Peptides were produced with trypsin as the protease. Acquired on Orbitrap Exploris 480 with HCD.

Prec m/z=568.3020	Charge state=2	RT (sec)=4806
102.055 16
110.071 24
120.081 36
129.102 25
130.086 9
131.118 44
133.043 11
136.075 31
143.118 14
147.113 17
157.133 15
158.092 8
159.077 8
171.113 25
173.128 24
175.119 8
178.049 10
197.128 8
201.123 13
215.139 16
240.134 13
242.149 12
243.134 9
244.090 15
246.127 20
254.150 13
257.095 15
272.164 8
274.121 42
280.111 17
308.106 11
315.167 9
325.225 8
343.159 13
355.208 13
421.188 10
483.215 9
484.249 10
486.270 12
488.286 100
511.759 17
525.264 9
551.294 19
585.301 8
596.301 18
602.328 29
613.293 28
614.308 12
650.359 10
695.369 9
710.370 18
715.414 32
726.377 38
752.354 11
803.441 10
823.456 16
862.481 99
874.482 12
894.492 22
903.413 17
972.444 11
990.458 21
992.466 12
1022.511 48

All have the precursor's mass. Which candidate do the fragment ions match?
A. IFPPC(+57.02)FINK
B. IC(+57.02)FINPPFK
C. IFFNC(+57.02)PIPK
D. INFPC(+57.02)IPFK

B, sequence IC(+57.02)FINPPFK. Matched b and y ions by option: 3 for A, 9 for B, 3 for C and 3 for D.

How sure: high
Peak annotations:
imm(F) 120.081
y1-H2O 129.102
y1-NH3 130.086
imm(C(cam)) 133.043
y1 147.113
a2 246.127
b2 274.121
b3 421.188
y4 488.286
y8++ 511.759
y5-NH3 585.301
y5 602.328
y6 715.414
y7 862.481
y8 1022.511